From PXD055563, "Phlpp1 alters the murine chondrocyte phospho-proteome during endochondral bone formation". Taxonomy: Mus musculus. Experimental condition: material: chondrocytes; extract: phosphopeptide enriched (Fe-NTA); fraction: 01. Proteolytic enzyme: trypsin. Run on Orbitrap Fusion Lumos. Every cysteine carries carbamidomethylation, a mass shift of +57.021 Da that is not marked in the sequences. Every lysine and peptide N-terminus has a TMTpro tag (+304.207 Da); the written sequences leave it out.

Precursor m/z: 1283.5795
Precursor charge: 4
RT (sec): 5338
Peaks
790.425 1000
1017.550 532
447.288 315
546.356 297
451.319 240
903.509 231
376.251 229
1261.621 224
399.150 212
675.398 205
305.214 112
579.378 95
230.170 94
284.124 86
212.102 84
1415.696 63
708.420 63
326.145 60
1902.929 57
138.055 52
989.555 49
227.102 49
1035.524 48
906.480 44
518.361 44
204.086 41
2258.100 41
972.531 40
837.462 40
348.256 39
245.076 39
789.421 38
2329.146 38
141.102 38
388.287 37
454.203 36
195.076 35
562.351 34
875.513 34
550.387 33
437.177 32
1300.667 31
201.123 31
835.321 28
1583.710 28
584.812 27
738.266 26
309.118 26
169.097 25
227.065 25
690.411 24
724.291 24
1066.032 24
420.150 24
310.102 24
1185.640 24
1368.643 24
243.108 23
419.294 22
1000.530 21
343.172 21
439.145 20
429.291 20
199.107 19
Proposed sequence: AAVEDINPADDPNNQGEDEFEEAEQVREENLPEES[Phospho]EEQK (confidence 0.90)
Modified residues: phosphorylation on S35; Calculated mass: 5130.2872 Da; Error: +0.3 ppm; Matched intensity: 85%; Bond coverage: 14 of 38; Protein's organism: Mus musculus; Observed mass: 5130.289 Da; Stretches of unproven order: P8-A9, P12-S35
Assigned peaks: [(141.10, "internal-PA-CO"), (169.10, "internal-PA"), (199.11, "internal-PE-CO"), (212.10, "internal-NP"), (227.07, "internal-ED-H2O"), (227.10, "internal-PE"), (243.11, "internal-NQ"), (245.08, "internal-ED"), (284.12, "internal-PAD"), (305.21, "cleaved tag"), (326.15, "internal-PNN"), (348.26, "a1"), (376.25, "b1"), (399.15, "internal-PADD"), (419.29, "a2"), (447.29, "b2"), (451.32, "y1"), (454.20, "internal-PNNQ"), (518.36, "a3"), (546.36, "b3"), (562.35, "y2-NH3"), (579.38, "y2"), (675.40, "b4"), (690.41, "y3-H2O"), (708.42, "y3"), (790.43, "b5"), (837.46, "y4"), (875.51, "a6"), (903.51, "b6"), (906.48, "y5-H3PO4"), (989.56, "a7"), (1000.53, "b7-NH3"), (1017.55, "b7"), (1035.52, "y6-H3PO4"), (1185.64, "b9"), (1261.62, "y8-H3PO4"), (1300.67, "b10"), (1415.70, "b11"), (1902.93, "y13-H3PO4")]